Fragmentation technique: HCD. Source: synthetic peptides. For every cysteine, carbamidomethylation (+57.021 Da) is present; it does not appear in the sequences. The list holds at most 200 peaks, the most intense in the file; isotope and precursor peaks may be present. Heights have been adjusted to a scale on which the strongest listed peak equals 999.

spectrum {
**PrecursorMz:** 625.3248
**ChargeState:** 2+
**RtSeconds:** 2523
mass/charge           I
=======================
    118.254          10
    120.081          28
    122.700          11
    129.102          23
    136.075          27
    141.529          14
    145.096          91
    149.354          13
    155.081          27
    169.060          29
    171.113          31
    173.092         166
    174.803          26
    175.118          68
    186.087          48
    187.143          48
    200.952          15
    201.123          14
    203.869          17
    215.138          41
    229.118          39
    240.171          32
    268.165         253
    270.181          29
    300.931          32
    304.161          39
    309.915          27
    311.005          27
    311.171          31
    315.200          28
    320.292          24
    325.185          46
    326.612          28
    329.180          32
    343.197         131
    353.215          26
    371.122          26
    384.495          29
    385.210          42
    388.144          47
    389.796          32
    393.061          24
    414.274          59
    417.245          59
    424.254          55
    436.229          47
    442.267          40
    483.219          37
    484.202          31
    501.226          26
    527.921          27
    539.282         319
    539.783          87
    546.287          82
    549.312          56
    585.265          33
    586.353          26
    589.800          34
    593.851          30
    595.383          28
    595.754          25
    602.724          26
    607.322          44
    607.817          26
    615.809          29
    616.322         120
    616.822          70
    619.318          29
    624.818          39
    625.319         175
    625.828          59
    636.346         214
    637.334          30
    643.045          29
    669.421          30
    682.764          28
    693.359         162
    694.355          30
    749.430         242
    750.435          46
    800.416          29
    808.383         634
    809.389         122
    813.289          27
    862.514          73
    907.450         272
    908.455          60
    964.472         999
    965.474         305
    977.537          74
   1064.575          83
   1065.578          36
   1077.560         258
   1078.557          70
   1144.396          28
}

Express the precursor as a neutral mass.
1248.635 Da, calculated as (m/z − 1.00728) × 2.

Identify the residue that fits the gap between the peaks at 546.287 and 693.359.
Gap 147.072: phenylalanine (F), residue mass 147.068.

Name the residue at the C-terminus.
R, that is, arginine.

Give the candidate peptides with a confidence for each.
ATIGVDFEIER
How sure: 0.99

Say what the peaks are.
964.472 = y8; 808.383 = y6; 539.282 = y9(2+); 965.474 = y8 isotope; 907.450 = y7; 1077.560 = y9; 268.165 = b3-H2O; 173.092 = b2; 693.359 = y5; 343.197 = b4; 809.389 = y6 isotope; 616.322 = precursor-H2O(2+); 145.096 = a2; 539.783 = y9(2+) isotope; 546.287 = y4; 616.822 = precursor-H2O(2+) isotope; 1078.557 = y9 isotope; 175.118 = y1; 908.455 = y7 isotope; 414.274 = a5; 417.245 = y3; 424.254 = b5-H2O; 187.143 = int. TI-CO; 325.185 = b4-H2O; 385.210 = int. IGVD; 215.138 = int. TI; 442.267 = b5; 304.161 = y2; 589.800 = y10(2+); 171.113 = int. IG; 270.181 = int. IGV; 315.200 = a4; 120.081 = imm(F); 155.081 = b2-H2O

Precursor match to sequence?
Calculation gives m/z 625.3248, hence an error of 0.0 ppm.

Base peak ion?
The peak at m/z 964.472 is y8: the last 8 residues (GVDFEIER), charge 1+.

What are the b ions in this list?
b2, b4 and b5.

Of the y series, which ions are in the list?
y1, y2, y3, y4, y5, y6, y7, y8, y9 and y10.